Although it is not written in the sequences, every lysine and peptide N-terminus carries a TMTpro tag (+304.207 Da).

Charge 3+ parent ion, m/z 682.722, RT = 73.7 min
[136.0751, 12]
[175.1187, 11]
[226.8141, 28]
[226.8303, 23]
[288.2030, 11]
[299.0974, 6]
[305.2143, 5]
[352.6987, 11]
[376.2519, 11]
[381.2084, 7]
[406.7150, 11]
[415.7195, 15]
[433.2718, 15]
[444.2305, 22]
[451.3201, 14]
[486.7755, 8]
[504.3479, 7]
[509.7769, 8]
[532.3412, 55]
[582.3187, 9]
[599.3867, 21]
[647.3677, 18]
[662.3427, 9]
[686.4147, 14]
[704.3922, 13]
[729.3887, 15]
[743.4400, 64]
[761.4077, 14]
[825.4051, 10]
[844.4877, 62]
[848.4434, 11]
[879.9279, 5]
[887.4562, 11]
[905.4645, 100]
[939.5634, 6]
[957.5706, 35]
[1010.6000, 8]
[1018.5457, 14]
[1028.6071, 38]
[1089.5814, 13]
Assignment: AGVN[+0.9840]GGSGIALTGSPITLR (99%)
Modified residues: deamidation on N4; Elemental formula: C82[13C]7H153N23[15N]2O29; Monoisotopic mass: 2045.1442 Da; Share of listed intensity explained: 72%; Bond coverage: 16 of 18; Observed mass: 2045.144 Da; Order not shown by the fragments: P15-T17
Assigned peaks:
  905.4645 b8
  743.4400 y7
  844.4877 y8
  532.3412 b3
  1028.6071 y10
  957.5706 y9
  599.3867 y5
  647.3677 b4
  433.2718 b2
  1018.5457 b9
  761.4077 b6
  686.4147 y6
  1089.5814 b10
  704.3922 b5
  887.4562 b8-H2O
  288.2030 y2
  175.1187 y1
  848.4434 b7
  376.2519 b1
  1010.6000 y10-H2O
  504.3479 a3
  939.5634 y9-H2O
  305.2143 whole tag

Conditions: The peptides come from proteins digested with trypsin. The instrument was Orbitrap Fusion Lumos.